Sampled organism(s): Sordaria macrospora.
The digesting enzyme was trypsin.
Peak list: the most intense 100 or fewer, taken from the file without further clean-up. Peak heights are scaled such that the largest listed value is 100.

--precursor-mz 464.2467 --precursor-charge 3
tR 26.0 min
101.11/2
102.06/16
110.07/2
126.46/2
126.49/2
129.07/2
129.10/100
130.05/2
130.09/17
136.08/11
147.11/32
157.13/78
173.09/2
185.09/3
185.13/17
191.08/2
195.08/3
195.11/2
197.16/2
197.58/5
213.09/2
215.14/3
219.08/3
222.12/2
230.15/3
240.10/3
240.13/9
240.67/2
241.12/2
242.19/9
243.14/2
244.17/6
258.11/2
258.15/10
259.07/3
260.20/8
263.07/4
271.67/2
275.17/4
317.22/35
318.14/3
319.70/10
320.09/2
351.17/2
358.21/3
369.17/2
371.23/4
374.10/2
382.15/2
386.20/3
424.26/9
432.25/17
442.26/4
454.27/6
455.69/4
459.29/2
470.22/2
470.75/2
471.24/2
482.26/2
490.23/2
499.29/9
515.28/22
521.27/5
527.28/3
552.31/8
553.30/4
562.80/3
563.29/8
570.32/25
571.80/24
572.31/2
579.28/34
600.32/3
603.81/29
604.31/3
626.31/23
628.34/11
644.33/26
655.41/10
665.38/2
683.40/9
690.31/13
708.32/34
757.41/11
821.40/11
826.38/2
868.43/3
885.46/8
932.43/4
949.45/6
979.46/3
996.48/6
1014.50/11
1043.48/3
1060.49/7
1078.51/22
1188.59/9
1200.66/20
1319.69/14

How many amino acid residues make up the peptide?
12 residues long.

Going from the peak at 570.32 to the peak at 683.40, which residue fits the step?
Between the peaks lies a gap of 113.08, matching leucine or isoleucine (L/I), for which the residue mass is 113.08.

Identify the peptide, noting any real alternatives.
ALKEQLEM[Oxidation]DGLK
ID confidence: 0.99

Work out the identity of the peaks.
147.11  y_1
260.20  y_2
317.22  y_3
432.25  y_4
579.28  y_5
708.32  y_6
821.40  y_7
949.45  y_8
1078.51  y_9
603.81  y_10²⁺
1319.69  y_11
185.13  b_2
442.26  b_4
570.32  b_5
683.40  b_6
129.10  y_1-H2O
130.09  y_1-NH3
242.19  y_2-H2O
515.28  y_5-CH4SO
644.33  y_6-CH4SO
690.31  y_6-H2O
757.41  y_7-CH4SO
885.46  y_8-CH4SO
932.43  y_8-NH3
1014.50  y_9-CH4SO
1060.49  y_9-H2O
1188.59  y_10-H2O
571.80  y_10-CH4SO²⁺
424.26  b_4-H2O
552.31  b_5-H2O
553.30  b_5-NH3
471.24  b_8-H2O²⁺
157.13  a_2
655.41  a_6
215.14  int(LE-CO)
230.15  int(KE-CO)
240.13  int(KE-H2O)
243.14  int(LE)
258.15  int(KE)
263.07  int(M[Oxidation]D)
320.09  int(M[Oxidation]DG)
371.23  int(LKE)
386.20  int(KEQ)
499.29  int(LKEQ)
101.11  Imm-K
102.06  Imm-E
572.31  y_10-CH4SO²⁺ isotope
604.31  y_10²⁺ isotope

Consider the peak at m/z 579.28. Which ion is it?
The signal at m/z 579.28 corresponds to y_5, namely the last 5 residues (MDGLK), charge 1+.

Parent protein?
Catalase (SMACR_06468, A0A8S8ZN54), residues 587 to 598.

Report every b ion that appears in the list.
b2, b4, b5 and b6.